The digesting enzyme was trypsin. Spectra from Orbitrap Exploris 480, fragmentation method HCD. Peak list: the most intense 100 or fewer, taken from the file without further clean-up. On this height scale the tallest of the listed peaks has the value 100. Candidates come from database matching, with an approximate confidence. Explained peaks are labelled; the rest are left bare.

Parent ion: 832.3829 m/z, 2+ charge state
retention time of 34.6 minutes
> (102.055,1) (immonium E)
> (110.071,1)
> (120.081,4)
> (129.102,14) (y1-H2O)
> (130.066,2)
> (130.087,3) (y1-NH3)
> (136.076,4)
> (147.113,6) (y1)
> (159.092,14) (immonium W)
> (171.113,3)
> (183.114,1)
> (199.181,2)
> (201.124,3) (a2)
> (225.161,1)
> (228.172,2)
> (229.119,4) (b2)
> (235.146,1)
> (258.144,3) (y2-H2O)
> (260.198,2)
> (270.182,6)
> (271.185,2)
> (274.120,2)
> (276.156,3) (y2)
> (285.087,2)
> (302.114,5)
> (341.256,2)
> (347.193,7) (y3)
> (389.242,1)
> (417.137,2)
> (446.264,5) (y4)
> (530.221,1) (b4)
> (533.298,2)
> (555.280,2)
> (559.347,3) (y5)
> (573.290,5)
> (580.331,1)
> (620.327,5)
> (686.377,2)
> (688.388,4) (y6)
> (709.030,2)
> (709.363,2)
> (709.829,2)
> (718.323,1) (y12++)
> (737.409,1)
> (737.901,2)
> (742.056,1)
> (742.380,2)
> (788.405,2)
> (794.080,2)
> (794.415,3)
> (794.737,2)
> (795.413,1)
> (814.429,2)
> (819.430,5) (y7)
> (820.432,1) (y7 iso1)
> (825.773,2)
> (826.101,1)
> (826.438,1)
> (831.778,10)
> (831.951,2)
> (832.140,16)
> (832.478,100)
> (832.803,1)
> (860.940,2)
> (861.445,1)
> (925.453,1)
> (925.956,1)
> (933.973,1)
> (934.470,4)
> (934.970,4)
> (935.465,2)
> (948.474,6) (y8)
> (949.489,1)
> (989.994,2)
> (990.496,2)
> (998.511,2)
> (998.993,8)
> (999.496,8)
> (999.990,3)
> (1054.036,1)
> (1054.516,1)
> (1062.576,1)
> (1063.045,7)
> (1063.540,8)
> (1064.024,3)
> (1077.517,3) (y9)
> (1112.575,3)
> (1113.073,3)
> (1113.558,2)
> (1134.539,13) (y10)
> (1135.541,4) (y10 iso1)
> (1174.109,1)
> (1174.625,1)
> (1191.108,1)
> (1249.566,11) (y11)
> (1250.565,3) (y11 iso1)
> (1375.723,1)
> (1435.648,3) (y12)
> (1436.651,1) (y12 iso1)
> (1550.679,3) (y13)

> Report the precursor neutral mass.
It is 1662.751 Da, since (m/z − 1.00728) × 2 gives that value.

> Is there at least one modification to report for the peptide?
No, none to report.

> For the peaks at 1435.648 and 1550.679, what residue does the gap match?
It works out to 115.031, which fits aspartate (D) (residue mass 115.027).

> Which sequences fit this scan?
{"IDWDGEEMELVAEK": "almost certain, 99%"}

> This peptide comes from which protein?
CBS domain-containing protein (MMP1016, Q6LYH5, Methanococcus maripaludis), residues 347 to 360.

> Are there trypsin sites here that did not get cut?
No missed sites.

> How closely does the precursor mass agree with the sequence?
The mass error is +3.9 ppm, as the calculated m/z is 832.3796.

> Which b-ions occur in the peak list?
b2 and b4.